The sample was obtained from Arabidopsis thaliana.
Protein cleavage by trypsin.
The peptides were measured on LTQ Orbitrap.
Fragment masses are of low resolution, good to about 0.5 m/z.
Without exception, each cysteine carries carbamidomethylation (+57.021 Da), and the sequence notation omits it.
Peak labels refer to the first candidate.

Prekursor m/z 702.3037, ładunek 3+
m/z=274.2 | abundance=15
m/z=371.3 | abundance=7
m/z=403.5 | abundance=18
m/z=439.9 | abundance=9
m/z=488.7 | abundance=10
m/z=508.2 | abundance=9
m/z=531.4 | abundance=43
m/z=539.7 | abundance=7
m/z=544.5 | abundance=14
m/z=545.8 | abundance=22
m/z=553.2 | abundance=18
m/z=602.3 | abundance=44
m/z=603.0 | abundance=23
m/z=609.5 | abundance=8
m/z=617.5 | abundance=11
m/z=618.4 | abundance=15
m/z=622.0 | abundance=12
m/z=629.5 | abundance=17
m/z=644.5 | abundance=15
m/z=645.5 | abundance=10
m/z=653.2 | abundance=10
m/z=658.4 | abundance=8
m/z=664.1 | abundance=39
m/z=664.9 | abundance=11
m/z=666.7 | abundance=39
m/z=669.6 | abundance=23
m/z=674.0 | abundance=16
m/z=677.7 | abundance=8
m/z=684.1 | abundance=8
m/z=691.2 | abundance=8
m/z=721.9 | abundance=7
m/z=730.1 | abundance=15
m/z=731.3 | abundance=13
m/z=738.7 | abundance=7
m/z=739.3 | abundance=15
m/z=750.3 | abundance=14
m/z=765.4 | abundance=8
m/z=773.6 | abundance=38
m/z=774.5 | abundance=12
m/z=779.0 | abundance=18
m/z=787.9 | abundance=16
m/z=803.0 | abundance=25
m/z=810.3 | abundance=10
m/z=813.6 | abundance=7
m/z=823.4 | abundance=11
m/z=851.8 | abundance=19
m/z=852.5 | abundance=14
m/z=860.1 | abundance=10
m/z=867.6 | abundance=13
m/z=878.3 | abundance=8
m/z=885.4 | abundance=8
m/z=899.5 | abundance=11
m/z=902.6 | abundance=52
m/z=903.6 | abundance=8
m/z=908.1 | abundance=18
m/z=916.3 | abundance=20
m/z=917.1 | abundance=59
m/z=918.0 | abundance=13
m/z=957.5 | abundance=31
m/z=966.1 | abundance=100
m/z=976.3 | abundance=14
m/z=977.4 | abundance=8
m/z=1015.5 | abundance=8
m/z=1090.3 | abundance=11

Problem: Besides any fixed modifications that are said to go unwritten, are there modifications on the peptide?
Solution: Yes. The peptide carries the following: phosphorylation on S1 and phosphorylation on S3.

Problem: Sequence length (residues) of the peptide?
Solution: 16 amino acid residues.

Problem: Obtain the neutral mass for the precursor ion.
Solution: The value is 2103.889 Da, the product of (m/z − 1.00728) and 3.

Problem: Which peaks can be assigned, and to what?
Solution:
| m/z | ion |
|---|---|
| 274.2 | y2 +VR |
| 403.5 | y3 +E |
| 531.4 | y4 +Q |
| 644.5 | y5 +I |
| 773.6 | y6 +E |
| 902.6 | y7 +E |
| 622.0 | y10++ +INL |
| 488.7 | b7++ |
| 545.8 | b8++ +N |
| 666.7 | b10++ +LE |
| 787.9 | b12++ +EI |
| 966.1 | b15++ +QEV |
| 765.4 | b6-H3PO4 |
| 439.9 | b7-H3PO4++ |
| 779.0 | b12-H2O++ |
| 803.0 | b13-H3PO4++ |
| 867.6 | b14-H3PO4++ |
| 602.3 | b9++ or b4-H2O |
| 731.3 | b5-H2O or b11++ |
| 774.5 | y6 isotope |
| 903.6 | y7 isotope |

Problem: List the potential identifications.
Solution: S[+79.9663]RS[+79.9663]EENINLEEIQEVR
Certainty: very strong, 99%

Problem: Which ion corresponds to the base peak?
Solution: That peak, m/z 966.1, is b15++: the first 15 residues (SRSEENINLEEIQEV), charge 2+.

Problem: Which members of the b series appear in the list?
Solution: b7, b8, b10, b12 and b15.

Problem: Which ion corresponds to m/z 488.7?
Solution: The peak at m/z 488.7 is assigned to b7++, which represents the first 7 residues (SRSEENI), charge 2+.

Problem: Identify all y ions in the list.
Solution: y2, y3, y4, y5, y6, y7 and y10.